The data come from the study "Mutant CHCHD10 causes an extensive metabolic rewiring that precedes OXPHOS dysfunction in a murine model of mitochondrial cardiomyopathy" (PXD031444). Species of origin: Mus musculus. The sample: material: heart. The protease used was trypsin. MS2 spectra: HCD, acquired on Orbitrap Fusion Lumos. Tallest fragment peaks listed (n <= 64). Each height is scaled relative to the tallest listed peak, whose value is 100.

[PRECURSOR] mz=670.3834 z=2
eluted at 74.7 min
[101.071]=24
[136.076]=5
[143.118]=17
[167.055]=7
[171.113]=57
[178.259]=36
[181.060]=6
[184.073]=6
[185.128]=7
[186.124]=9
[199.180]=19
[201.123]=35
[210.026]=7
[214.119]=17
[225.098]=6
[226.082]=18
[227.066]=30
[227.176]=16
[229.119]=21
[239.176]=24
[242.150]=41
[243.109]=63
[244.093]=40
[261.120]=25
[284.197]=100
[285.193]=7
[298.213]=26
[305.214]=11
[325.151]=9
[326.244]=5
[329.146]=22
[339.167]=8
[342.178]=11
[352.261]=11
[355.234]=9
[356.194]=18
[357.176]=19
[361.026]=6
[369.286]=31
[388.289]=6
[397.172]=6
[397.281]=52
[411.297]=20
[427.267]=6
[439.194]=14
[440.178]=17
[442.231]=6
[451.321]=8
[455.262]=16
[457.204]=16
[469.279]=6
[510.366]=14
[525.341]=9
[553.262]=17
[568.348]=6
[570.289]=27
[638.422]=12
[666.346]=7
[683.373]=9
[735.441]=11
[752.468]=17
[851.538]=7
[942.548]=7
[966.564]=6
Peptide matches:
1. VALILQNVDLQN (99%)
Calculated mass: 1338.7507 Da; Precursor error: +1.1 ppm; Intensity explained: 58%; Protein: 1,4-alpha-glucan-branching enzyme (Gbe1, Q9D6Y9)
Peak annotations:
[101.071]=24 [imm(Q)]
[136.076]=5 [unknown]
[143.118]=17 [a2]
[167.055]=7 [unknown]
[171.113]=57 [b2]
[178.259]=36 [unknown]
[181.060]=6 [unknown]
[184.073]=6 [unknown]
[185.128]=7 [unknown]
[186.124]=9 [unknown]
[199.180]=19 [unknown]
[201.123]=35 [unknown]
[210.026]=7 [unknown]
[214.119]=17 [unknown]
[225.098]=6 [unknown]
[226.082]=18 [unknown]
[227.066]=30 [unknown]
[227.176]=16 [unknown]
[229.119]=21 [unknown]
[239.176]=24 [unknown]
[242.150]=41 [unknown]
[243.109]=63 [y2-18]
[244.093]=40 [y2-17]
[261.120]=25 [y2]
[284.197]=100 [b3]
[285.193]=7 [unknown]
[298.213]=26 [internal ALI]
[305.214]=11 [unknown]
[325.151]=9 [unknown]
[326.244]=5 [unknown]
[329.146]=22 [internal NVD]
[339.167]=8 [unknown]
[342.178]=11 [internal QNV]
[352.261]=11 [unknown]
[355.234]=9 [internal ILQ]
[356.194]=18 [y3-18]
[357.176]=19 [y3-17]
[361.026]=6 [unknown]
[369.286]=31 [a4]
[388.289]=6 [unknown]
[397.172]=6 [unknown]
[397.281]=52 [b4]
[411.297]=20 [internal ALIL]
[427.267]=6 [unknown]
[439.194]=14 [unknown]
[440.178]=17 [unknown]
[442.231]=6 [internal NVDL]
[451.321]=8 [unknown]
[455.262]=16 [internal LQNV]
[457.204]=16 [internal QNVD]
[469.279]=6 [internal ILQN]
[510.366]=14 [b5]
[525.341]=9 [unknown]
[553.262]=17 [unknown]
[568.348]=6 [unknown]
[570.289]=27 [y5-18]
[638.422]=12 [b6]
[666.346]=7 [unknown]
[683.373]=9 [unknown]
[735.441]=11 [b7-17]
[752.468]=17 [b7]
[851.538]=7 [b8]
[942.548]=7 [unknown]
[966.564]=6 [b9]